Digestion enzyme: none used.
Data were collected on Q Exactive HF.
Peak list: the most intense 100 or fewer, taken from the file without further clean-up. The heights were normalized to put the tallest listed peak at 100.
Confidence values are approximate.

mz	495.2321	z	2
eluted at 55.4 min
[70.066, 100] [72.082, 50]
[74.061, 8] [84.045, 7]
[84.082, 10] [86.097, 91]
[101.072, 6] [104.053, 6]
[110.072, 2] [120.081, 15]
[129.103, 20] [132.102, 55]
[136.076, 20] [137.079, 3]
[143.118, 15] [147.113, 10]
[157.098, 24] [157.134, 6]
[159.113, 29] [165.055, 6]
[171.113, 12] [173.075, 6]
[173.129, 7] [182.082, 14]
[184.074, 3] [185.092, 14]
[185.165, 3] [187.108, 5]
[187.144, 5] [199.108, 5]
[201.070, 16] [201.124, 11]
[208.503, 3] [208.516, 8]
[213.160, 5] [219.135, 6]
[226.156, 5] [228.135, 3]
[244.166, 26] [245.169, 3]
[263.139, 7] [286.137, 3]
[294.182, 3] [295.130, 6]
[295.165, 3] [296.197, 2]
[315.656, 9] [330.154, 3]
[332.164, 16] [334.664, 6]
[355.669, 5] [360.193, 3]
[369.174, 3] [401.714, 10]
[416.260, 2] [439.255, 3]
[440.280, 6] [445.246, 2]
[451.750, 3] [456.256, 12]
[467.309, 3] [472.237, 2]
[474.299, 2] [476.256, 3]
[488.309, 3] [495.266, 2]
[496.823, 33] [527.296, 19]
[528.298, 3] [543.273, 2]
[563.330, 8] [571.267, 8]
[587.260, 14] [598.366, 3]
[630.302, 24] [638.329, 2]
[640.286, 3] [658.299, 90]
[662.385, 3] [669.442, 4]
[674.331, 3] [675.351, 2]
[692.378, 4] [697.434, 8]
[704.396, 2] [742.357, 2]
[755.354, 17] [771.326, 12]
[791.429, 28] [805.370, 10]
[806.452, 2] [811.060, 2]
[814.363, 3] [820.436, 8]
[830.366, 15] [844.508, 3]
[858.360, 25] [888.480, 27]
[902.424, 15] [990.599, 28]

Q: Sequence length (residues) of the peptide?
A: Number of residues: 9.

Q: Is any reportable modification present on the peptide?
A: Nope.

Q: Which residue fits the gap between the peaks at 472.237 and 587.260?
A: The step is 115.023; aspartate (D) has residue mass 115.027 and matches it.

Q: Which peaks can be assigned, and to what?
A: y1 132.102 | y3 332.164 | y6 674.331 | y7 805.370 | y8 902.424 | b2 185.092 | b4 472.237 | b5 587.260 | b6 658.299 | b7 755.354 | b8 858.360 | b6-H2O 640.286 | b7-H2O++ 369.174 | a2 157.098 | a6 630.302 | a8 830.366 | internal PC-CO 173.075 | internal PC 201.070 | internal PMRDA 571.267 | immonium P 70.066 | immonium L/I 86.097 | immonium M 104.053

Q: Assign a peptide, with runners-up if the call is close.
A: SPMRDAPCL, 0.99

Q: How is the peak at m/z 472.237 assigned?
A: That's b4 at m/z 472.237, in other words the first 4 residues (SPMR), charge 1+.